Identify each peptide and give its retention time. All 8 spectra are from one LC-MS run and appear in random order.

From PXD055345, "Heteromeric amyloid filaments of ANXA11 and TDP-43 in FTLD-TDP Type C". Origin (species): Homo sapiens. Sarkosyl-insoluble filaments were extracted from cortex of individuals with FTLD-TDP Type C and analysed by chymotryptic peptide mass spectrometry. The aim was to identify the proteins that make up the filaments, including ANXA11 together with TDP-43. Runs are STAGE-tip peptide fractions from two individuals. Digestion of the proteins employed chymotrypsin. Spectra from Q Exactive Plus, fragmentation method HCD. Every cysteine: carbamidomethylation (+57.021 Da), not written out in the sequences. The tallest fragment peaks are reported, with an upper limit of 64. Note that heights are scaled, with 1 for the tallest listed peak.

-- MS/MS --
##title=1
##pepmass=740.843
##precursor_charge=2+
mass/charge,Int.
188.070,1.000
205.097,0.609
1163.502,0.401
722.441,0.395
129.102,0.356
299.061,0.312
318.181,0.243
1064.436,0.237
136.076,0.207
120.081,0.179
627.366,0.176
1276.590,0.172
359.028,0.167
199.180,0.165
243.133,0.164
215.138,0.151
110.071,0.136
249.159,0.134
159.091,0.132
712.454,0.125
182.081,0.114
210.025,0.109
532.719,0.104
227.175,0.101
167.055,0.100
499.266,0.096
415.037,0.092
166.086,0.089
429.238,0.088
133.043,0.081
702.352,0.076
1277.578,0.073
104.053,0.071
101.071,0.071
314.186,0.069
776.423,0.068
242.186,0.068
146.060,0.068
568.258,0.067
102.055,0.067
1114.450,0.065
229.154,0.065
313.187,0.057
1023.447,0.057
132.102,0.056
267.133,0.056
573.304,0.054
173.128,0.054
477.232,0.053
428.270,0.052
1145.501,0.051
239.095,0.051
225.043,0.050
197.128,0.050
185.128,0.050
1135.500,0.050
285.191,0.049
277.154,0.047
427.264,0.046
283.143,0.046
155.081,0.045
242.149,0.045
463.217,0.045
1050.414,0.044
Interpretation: LKEAMECSDVIW, 99%
Explained peaks: 102.055 (imm E), 104.053 (imm M), 133.043 (imm C(cam)), 159.091 (imm W), 205.097 (y1), 242.186 (b2), 318.181 (y2), 532.719 (b9^2), 573.304 (b5), 702.352 (b6), 1064.436 (b9), 1145.501 (b10-H2O), 1163.502 (b10), 1276.590 (b11)
Retention time: 84.6 min

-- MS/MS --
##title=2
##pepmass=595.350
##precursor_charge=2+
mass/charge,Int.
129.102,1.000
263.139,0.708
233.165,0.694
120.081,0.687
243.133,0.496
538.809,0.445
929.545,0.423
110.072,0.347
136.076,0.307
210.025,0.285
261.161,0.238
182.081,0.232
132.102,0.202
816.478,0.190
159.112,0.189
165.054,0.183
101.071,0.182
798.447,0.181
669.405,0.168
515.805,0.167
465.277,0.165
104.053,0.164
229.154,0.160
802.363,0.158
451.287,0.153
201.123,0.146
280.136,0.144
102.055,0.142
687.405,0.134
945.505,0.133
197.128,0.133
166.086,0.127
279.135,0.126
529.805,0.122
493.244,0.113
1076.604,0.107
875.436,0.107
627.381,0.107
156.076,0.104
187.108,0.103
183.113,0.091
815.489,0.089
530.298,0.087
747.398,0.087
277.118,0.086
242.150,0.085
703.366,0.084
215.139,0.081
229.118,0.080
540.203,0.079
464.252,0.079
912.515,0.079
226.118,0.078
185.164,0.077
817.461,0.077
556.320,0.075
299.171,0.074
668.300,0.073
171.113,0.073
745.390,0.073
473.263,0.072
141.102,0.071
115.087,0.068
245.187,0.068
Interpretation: IFNKKGQIEL, 99%
Explained peaks: 101.071 (imm Q), 102.055 (imm E), 120.081 (imm F), 132.102 (y1), 233.165 (a2), 243.133 (y2-H2O), 261.161 (b2), 299.171 (int(GQI)), 465.277 (b8^2), 529.805 (b9^2), 530.298 (y9-NH3^2), 538.809 (y9^2), 669.405 (y6-H2O), 687.405 (y6), 798.447 (b7-H2O), 815.489 (y7), 816.478 (b7), 912.515 (b8-NH3), 929.545 (b8), 1076.604 (y9)
Retention time: 55.1 min

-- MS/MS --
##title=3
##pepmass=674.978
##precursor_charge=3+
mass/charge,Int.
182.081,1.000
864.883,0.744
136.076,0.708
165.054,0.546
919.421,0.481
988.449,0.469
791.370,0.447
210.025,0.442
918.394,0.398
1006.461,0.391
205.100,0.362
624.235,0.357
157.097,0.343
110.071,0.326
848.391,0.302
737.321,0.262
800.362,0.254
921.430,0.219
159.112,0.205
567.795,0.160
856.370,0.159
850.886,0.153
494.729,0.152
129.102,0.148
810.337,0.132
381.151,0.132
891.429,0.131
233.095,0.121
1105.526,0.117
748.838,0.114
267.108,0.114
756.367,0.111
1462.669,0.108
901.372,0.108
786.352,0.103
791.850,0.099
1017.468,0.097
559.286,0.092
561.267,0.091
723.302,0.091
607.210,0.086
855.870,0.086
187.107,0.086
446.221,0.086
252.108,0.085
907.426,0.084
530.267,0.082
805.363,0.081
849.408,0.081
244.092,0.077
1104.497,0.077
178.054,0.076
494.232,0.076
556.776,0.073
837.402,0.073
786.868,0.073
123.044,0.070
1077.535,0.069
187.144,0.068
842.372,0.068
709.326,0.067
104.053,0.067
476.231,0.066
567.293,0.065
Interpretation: TMSRSLDGASVNENHEIY, 99%
Explained peaks: 104.053 (imm M), 110.071 (imm H), 136.076 (imm Y), 159.112 (int(SV-CO)), 182.081 (y1), 187.107 (int(SV)), 205.100 (a2), 233.095 (b2), 244.092 (int(NE)), 252.108 (int(NH)), 267.108 (int(HE)), 381.151 (int(ENH)), 476.231 (b4), 494.232 (int(NHEI)), 494.729 (b10-H2O^2), 561.267 (y4), 791.370 (b7), 791.850 (b15-NH3^2), 800.362 (b15^2), 848.391 (b8), 855.870 (b16-H2O^2), 856.370 (b16-NH3^2), 864.883 (b16^2), 891.429 (a9), 901.372 (y7-NH3), 918.394 (y7), 919.421 (b9), 921.430 (b17^2), 988.449 (b10-H2O), 1006.461 (b10), 1017.468 (y8), 1077.535 (a11), 1104.497 (y9), 1105.526 (b11), 1462.669 (b14)
Retention time: 52.5 min

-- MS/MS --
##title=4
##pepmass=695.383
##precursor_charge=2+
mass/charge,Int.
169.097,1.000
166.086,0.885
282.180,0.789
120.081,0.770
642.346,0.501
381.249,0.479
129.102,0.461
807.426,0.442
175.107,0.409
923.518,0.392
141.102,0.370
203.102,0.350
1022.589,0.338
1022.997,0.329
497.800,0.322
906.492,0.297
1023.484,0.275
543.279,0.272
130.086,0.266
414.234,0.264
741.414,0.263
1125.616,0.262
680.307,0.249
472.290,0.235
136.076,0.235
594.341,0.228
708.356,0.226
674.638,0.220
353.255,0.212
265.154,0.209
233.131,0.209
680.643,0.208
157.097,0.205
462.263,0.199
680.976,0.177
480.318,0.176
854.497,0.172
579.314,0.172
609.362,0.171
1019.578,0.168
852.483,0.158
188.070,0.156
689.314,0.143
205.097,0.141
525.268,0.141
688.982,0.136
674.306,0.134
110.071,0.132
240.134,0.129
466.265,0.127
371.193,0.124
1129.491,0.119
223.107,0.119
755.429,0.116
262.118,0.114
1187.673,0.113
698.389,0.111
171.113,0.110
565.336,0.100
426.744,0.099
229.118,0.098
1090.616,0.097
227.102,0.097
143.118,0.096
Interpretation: TTPALVVEKDAVF, 99%
Explained peaks: 120.081 (imm F), 166.086 (y1), 175.107 (a2), 203.102 (b2), 265.154 (y2), 282.180 (int(PAL)), 371.193 (b4), 381.249 (int(PALV)), 414.234 (int(KDAV)), 466.265 (b5-H2O), 480.318 (int(PALVV)), 565.336 (b6-H2O), 579.314 (y5), 594.341 (y11^2), 609.362 (int(PALVVE)), 708.356 (y6), 807.426 (y7), 906.492 (y8), 1019.578 (y9), 1090.616 (y10), 1125.616 (b11), 1187.673 (y11)
Retention time: 89.5 min

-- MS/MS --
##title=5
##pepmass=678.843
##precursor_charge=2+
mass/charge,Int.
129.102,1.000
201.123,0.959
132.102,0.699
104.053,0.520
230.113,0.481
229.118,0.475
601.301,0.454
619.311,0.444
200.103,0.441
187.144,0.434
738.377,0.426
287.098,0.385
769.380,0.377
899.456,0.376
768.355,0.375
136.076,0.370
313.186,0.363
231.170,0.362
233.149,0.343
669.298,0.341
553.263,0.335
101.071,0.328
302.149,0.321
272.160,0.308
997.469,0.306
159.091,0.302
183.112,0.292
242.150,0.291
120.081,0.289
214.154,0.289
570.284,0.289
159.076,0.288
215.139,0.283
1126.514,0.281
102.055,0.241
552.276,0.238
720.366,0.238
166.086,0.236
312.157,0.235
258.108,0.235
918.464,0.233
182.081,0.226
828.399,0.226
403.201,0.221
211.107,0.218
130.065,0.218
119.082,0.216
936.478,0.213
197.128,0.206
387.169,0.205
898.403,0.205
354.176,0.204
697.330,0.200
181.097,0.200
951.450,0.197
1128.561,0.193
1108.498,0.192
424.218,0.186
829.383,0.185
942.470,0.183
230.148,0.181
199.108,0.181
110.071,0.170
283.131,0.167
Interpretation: QLAQEPAPTMGTL, 99%
Explained peaks: 101.071 (a1), 102.055 (imm E), 104.053 (imm M), 132.102 (y1), 214.154 (a2), 215.139 (y2-H2O), 233.149 (y2), 242.150 (b2), 272.160 (y3-H2O), 313.186 (b3), 387.169 (int(PTMG)), 403.201 (y4-H2O), 424.218 (b4-NH3), 552.276 (b5-H2O), 553.263 (b5-NH3), 570.284 (b5), 601.301 (y6-H2O), 619.311 (y6), 720.366 (b7-H2O), 738.377 (b7), 918.464 (b9-H2O), 936.478 (b9)
Retention time: 78.3 min

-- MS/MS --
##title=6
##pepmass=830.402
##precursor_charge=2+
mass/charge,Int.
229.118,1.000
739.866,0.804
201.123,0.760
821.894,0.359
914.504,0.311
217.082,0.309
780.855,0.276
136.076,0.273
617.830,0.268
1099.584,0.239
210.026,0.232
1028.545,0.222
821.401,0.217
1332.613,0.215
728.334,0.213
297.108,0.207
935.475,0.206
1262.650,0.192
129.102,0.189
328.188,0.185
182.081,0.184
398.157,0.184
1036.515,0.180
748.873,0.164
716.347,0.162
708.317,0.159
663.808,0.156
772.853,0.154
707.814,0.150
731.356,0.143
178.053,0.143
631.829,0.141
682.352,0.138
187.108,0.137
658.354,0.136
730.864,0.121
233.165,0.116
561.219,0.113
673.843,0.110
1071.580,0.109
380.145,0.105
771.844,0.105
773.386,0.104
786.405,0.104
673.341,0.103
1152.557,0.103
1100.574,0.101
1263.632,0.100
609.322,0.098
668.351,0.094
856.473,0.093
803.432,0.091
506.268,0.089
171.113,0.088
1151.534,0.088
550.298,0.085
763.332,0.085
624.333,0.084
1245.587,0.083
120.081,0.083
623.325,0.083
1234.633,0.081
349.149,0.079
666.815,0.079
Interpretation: DLVSSRQKNAYTDY, 99%
Explained peaks: 136.076 (imm Y), 182.081 (y1), 187.108 (int(VS)), 201.123 (a2), 217.082 (int(TD)), 229.118 (b2), 297.108 (y2), 328.188 (b3), 349.149 (int(NAY)), 380.145 (y3-H2O), 398.157 (y3), 506.268 (b9-NH3^2), 550.298 (b10^2), 561.219 (y4), 631.829 (b11^2), 658.354 (b6), 666.815 (y11^2), 673.341 (b12-H2O^2), 673.843 (b12-NH3^2), 682.352 (b12^2), 716.347 (y12^2), 730.864 (b13-H2O^2), 731.356 (b13-NH3^2), 739.866 (b13^2), 786.405 (b7), 821.401 (parent-H2O^2), 821.894 (parent-NH3^2), 914.504 (b8), 1028.545 (b9), 1099.584 (b10), 1245.587 (y10), 1262.650 (b11), 1332.613 (y11)
Retention time: 44.1 min

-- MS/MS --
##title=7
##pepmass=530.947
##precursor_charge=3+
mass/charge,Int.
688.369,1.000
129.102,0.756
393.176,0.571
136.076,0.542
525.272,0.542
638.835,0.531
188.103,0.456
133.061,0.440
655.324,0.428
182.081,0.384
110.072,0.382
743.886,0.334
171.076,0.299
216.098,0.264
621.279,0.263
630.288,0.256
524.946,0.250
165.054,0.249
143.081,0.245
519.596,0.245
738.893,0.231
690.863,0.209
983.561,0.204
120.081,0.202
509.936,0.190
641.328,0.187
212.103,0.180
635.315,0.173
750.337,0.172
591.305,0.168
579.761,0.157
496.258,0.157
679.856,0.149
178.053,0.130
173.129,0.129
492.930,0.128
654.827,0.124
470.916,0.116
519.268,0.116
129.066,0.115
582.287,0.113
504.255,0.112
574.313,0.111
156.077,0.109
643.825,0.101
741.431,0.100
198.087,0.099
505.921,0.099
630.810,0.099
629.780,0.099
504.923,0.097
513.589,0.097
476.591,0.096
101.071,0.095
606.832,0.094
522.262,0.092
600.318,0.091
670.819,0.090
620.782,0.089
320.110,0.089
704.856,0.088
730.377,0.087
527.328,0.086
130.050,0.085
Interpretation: NTVERLKDNKPNY, 99%
Explained peaks: 136.076 (imm Y), 182.081 (y1), 188.103 (a2), 198.087 (b2-H2O), 212.103 (int(PN)), 216.098 (b2), 393.176 (y3), 492.930 (y12^3), 496.258 (y8^2), 524.946 (parent-H2O^3), 525.272 (parent-NH3^3), 527.328 (int(ERLK)), 574.313 (y9^2), 635.315 (y5), 638.835 (y10^2), 679.856 (y11-NH3^2), 688.369 (y11^2), 730.377 (y12-NH3^2), 738.893 (y12^2), 750.337 (y6)
Retention time: 26.2 min

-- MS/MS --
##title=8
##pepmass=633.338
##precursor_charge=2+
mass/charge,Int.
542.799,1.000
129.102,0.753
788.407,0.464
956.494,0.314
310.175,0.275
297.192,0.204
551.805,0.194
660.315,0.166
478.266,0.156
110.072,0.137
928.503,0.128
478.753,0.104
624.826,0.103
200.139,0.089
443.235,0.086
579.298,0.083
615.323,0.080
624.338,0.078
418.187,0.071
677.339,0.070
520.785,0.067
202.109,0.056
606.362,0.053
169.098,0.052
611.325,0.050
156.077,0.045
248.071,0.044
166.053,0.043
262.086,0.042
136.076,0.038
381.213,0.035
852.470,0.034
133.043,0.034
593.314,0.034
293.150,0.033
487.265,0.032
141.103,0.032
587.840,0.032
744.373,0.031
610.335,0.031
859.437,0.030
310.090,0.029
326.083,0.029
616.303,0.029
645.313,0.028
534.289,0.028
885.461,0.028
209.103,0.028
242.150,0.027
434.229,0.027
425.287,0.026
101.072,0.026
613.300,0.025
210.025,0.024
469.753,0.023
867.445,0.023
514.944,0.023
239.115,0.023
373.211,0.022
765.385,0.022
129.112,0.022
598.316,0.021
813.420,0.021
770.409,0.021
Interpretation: TCRLEKPAKY, 99%
Explained peaks: 129.112 (imm R), 133.043 (imm C(cam)), 136.076 (imm Y), 141.103 (int(PA-CO)), 169.098 (int(PA)), 200.139 (int(AK)), 262.086 (b2), 293.150 (y2-NH3), 297.192 (int(KPA)), 310.175 (y2), 381.213 (y3), 418.187 (b3), 425.287 (int(KPAK)), 434.229 (b7-H2O^2), 443.235 (b7^2), 478.266 (y4), 478.753 (b8^2), 534.289 (b9-NH3^2), 542.799 (b9^2), 606.362 (y5), 624.338 (parent-H2O^2), 624.826 (parent-NH3^2), 660.315 (b5), 788.407 (b6), 867.445 (b7-H2O), 885.461 (b7), 928.503 (a8), 956.494 (b8)
Retention time: 17.7 min